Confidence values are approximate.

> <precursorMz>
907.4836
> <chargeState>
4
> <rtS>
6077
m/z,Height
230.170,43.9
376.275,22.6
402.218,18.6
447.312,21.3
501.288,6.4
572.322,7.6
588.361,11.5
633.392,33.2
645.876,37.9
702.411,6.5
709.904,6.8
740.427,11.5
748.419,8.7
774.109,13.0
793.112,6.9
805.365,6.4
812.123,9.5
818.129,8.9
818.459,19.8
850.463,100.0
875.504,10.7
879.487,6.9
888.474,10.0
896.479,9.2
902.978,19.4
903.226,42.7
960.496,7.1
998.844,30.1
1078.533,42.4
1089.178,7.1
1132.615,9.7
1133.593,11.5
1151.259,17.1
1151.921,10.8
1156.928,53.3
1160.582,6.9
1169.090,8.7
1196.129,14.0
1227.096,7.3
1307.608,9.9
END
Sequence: [+229.1629]-GDVAFVK[+229.1629]DQTVK[+229.1629]ENTGGN[+0.9840]NSEDWAK[+229.1629] (low, 55%) or [+229.1629]-GDVAFVK[+229.1629]DQTVK[+229.1629]ENTGGNN[+0.9840]SEDWAK[+229.1629] (very low, 30%) or [+229.1629]-GDVAFVK[+229.1629]DQTVK[+229.1629]EN[+0.9840]TGGNNSEDWAK[+229.1629] (very low, 10%)
Protein: Serotransferrin (TF, A0ABI7XZV6); Residues: 557-581; Taxon: Felis catus; Measured neutral mass: 3625.905 Da
What each peak is, assuming the first: whole tag = 230.170; y1 = 376.275; b2 = 402.218; y2 = 447.312; b3 = 501.288; b4 = 572.322; b7²⁺ = 588.361; y3 = 633.392; b8²⁺ = 645.876; b13³⁺ = 702.411; b9²⁺ = 709.904; b14³⁺ = 740.427; y4 = 748.419; b15³⁺ = 774.109; b16³⁺ = 793.112; b17³⁺ = 812.123; b6 = 818.459; b18³⁺ = 850.463; b19³⁺ = 888.474; precursor-H2O⁴⁺ = 902.978; precursor-NH3⁴⁺ = 903.226; b21³⁺ = 960.496; b22³⁺ = 998.844; y7 = 1078.533; y17-NH3²⁺ = 1160.582; y17²⁺ = 1169.090; y10 = 1307.608

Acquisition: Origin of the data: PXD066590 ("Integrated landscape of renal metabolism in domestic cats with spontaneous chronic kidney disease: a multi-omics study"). Taxon: Felis catus. Sample details: material: kidney medulla. Proteolysis was carried out with trypsin. Source instrument: Orbitrap Fusion Lumos.